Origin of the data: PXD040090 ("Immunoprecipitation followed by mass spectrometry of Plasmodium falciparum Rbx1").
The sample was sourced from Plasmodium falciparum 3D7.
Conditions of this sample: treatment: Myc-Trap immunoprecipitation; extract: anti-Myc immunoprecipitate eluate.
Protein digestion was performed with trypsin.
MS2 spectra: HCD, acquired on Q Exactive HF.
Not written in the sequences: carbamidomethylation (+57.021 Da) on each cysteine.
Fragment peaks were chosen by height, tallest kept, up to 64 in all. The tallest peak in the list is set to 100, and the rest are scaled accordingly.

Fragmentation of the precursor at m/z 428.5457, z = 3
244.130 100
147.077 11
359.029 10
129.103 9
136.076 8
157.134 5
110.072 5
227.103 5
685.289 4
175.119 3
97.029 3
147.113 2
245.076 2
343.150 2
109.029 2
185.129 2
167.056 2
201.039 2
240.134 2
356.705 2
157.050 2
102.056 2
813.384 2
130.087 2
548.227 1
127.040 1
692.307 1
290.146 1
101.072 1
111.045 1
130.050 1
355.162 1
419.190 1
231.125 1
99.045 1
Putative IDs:
- IDEIKHEEDR: probable
Modifications: none; Monoisotopic mass: 1282.6153 Da; Matched intensity: 11%; Bonds covered: 6 of 9; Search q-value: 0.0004; Precursor neutral mass: 1282.615 Da; Residues the ladder does not order: I1-I4
Fragment assignments: y1 (175.119), y2 (290.146), y3 (419.190), y4 (548.227), y5 (685.289), y5(2+) (343.150), y6 (813.384), imm. E (102.056), imm. H (110.072)